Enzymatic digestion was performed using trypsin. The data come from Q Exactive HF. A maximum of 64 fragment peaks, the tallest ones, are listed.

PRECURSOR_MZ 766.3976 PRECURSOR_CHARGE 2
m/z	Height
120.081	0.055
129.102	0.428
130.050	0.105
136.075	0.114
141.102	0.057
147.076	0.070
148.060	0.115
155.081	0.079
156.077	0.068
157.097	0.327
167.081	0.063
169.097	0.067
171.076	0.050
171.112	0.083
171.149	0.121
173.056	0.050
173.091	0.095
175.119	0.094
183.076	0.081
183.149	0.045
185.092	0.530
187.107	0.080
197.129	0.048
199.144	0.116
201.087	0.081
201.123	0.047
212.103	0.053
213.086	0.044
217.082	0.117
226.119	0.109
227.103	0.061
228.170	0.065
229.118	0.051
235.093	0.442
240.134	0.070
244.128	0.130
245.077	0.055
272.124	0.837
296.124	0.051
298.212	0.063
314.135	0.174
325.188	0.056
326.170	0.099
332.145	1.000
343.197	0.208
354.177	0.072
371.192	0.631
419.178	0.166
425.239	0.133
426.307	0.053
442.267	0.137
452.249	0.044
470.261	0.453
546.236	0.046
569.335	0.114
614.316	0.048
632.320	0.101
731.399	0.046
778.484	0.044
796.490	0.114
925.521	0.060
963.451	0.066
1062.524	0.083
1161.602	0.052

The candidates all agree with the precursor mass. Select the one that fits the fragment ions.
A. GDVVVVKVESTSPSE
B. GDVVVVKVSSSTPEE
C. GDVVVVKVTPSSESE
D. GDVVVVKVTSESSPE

The answer is A. Number of matched b and y ions: 14 for A, 11 for B, 11 for C and 12 for D.

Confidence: confident
Explained peaks:
148.060,y(1)+
235.093,y(2)+
332.145,y(3)+
419.178,y(4)+
963.451,y(9)+
1062.524,y(10)+
1161.602,y(11)+
173.056,b(2)+
272.124,b(3)+
371.192,b(4)+
470.261,b(5)+
569.335,b(6)+
796.490,b(8)+
925.521,b(9)+
130.050,y(1)-H2O+
217.082,y(2)-H2O+
314.135,y(3)-H2O+
452.249,b(5)-H2O+
778.484,b(8)-H2O+
244.128,a(3)+
343.197,a(4)+
442.267,a(5)+
157.097,int. SP-CO
167.081,int. SP-H2O
171.149,int. VV-CO
185.092,int. SP
199.144,int. VV
201.123,int. VE-CO
228.170,int. VK
229.118,int. VE
298.212,int. VVV
426.307,int. VVVK